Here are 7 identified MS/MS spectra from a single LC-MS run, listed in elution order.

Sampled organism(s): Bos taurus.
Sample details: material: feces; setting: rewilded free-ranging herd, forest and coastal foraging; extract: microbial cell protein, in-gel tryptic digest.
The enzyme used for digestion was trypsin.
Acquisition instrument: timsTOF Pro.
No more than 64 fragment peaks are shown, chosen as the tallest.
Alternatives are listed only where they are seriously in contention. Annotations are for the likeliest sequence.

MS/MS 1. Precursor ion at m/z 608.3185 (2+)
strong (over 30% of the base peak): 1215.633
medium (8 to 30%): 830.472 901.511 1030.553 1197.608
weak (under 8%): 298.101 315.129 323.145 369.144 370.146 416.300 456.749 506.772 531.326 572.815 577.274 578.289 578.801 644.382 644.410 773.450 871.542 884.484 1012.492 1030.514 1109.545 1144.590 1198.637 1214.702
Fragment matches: 298.101 [b3-NH3+]; 315.129 [b3+]; 369.144 [b4-NH3+]; 416.300 [y3+]; 506.772 [y9-H2O++]; 531.326 [y4+]; 644.410 [y5+]; 773.450 [y6+]; 830.472 [y7+]; 884.484 [y8-NH3+]; 901.511 [y8+]; 1030.553 [y9+]; 1144.590 [y10+]; 1215.633 [precursor+]
Top candidate: ANEAGELDLKR (confident)

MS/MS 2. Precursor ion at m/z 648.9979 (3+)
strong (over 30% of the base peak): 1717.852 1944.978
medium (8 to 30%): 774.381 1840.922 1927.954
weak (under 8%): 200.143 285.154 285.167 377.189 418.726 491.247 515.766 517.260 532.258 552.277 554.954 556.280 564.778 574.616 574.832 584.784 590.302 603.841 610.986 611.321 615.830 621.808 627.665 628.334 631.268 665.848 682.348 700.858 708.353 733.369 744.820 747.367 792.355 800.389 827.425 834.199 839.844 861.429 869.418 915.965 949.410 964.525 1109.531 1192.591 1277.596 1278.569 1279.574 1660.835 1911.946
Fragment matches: 200.143 [a2+]; 285.154 [b3+]; 377.189 [b7++]; 418.726 [y7++]; 491.247 [b9++]; 610.986 [y17+++]; 627.665 [precursor-CH4SO+++]; 700.858 [y13++]; 708.353 [y6+]; 774.381 [y14++]; 915.965 [y17++]; 964.525 [y9+]; 1109.531 [b11+]; 1660.835 [y15+]; 1717.852 [y16+]; 1944.978 [precursor+]
Top candidate: NIGIM(ox)AHIDAGKTTTTER (confident)

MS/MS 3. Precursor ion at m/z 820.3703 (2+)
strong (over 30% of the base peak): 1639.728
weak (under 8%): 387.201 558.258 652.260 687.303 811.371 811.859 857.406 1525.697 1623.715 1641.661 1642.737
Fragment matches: 387.201 [y3+]; 558.258 [y5+]; 652.260 [b6-NH3+]; 687.303 [y6+]; 811.371 [precursor-H2O++]; 811.859 [precursor-NH3++]; 857.406 [y8+]; 1525.697 [y14+]; 1639.728 [precursor+]
Top candidate: NPNDDLNAVEGNPDR (probable)

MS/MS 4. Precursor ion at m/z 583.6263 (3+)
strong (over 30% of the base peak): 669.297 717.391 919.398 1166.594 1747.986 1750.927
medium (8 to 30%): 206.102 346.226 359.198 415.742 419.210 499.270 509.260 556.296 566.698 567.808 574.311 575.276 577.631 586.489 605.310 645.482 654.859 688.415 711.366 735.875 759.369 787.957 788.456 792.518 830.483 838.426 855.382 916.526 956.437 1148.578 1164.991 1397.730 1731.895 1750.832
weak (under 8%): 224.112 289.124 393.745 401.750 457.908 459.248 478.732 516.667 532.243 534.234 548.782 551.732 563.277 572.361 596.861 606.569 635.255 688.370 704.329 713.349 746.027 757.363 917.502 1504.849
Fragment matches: 359.198 [b6++]; 415.742 [b7++]; 419.210 [y3+]; 577.631 [precursor-H2O+++]; 669.297 [y5+]; 688.370 [internal PNLISY]; 717.391 [b6+]; 830.483 [b7+]; 917.502 [b8+]; 919.398 [y7+]
Top candidate: TKYPNLISYSYM(ox)PR (probable)

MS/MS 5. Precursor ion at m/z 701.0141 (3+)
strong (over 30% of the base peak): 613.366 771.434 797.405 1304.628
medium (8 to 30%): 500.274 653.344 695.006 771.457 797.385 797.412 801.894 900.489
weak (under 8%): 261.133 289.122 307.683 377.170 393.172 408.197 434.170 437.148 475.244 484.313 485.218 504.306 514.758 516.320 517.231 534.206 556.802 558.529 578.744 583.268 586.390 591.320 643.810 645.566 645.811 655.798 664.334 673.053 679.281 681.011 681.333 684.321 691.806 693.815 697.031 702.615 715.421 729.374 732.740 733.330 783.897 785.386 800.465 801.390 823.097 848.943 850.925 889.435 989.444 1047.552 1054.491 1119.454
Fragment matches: 437.148 [internal C(cam)FE]; 500.274 [b5+]; 516.320 [y4+]; 534.206 [internal EPC(cam)F]; 613.366 [y5+]; 643.810 [y11-H2O++]; 695.006 [precursor-H2O+++]; 771.434 [y7+]; 797.405 [b8+]; 801.390 [y14++]; 900.489 [y8+]; 1047.552 [y9+]; 1054.491 [b10+]; 1304.628 [y11+]
Top candidate: ITGLDPAEPC(cam)FEGTPELVR (probable)

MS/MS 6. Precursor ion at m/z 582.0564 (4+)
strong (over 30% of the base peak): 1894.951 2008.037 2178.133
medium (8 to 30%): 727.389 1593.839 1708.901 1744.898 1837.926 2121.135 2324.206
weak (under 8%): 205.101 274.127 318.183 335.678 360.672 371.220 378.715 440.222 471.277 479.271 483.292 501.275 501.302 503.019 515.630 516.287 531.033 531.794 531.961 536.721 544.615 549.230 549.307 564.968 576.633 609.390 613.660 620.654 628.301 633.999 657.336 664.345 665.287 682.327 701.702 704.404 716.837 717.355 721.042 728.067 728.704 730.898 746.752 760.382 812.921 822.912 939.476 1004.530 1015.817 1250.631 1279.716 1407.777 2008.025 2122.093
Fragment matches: 318.183 [b3+]; 516.287 [y9++]; 531.033 [y19++++]; 531.961 [y14+++]; 704.404 [y12++]; 939.476 [y17-NH3++]; 1004.530 [y18++]; 1279.716 [y11+]; 1407.777 [y12+]; 1593.839 [y14+]; 1708.901 [y15+]; 1837.926 [y16+]; 1894.951 [y17+]; 2008.037 [y18+]; 2121.135 [y19+]; 2178.133 [y20+]
Top candidate: FGLLGEDGEKTFLRGLESQTK (confident)

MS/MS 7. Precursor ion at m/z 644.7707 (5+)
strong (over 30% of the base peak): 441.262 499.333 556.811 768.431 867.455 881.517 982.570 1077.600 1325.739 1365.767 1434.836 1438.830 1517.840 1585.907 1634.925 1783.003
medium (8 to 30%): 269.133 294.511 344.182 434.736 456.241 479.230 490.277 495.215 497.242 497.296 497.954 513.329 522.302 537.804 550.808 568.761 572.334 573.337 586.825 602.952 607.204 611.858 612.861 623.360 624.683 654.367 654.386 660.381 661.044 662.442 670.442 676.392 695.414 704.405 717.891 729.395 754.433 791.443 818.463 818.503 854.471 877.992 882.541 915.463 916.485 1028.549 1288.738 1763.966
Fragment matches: 294.511 [y8+++]; 344.182 [internal TIE]; 441.262 [y8++]; 499.333 [y4+]; 612.861 [y11++]; 654.367 [y12-H2O++]; 768.431 [b14++]; 881.517 [y8+]; 982.570 [y9+]; 1288.738 [b12-H2O+]; 1325.739 [y12+]; 1438.830 [y13+]; 1517.840 [b14-H2O+]; 1585.907 [y14+]; 1634.925 [b15+]; 1763.966 [b16-H2O+]
Top candidate: VFTVDHKLLPVGQTVFITIETPDGIPVKR (probable)